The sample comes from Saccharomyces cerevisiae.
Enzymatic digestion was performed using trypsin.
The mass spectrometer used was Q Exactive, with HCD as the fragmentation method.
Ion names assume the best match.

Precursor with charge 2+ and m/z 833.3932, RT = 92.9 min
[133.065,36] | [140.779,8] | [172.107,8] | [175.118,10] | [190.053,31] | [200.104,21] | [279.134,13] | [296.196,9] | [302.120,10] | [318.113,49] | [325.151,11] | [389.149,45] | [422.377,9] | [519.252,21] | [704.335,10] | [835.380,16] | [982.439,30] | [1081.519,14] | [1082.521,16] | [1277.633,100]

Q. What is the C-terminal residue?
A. Arginine, R.

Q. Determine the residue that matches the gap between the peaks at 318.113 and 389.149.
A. gap=71.036; residue=alanine (A); residue mass=71.037

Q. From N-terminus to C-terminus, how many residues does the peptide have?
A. 14 amino acid residues.

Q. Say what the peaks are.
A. 1277.633: y11; 318.113: b2; 389.149: b3; 190.053: b1; 982.439: y8; 519.252: y4; 200.104: int(QA); 1082.521: y9 13C; 835.380: y7; 1081.519: y9; 325.151: b3-CH4SO; 704.335: y6; 175.118: y1; 296.196: int(PVV); 172.107: int(QA-CO)

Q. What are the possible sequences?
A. [+42.0106]-M[+15.9949]QAPVVFMNASQER (99%)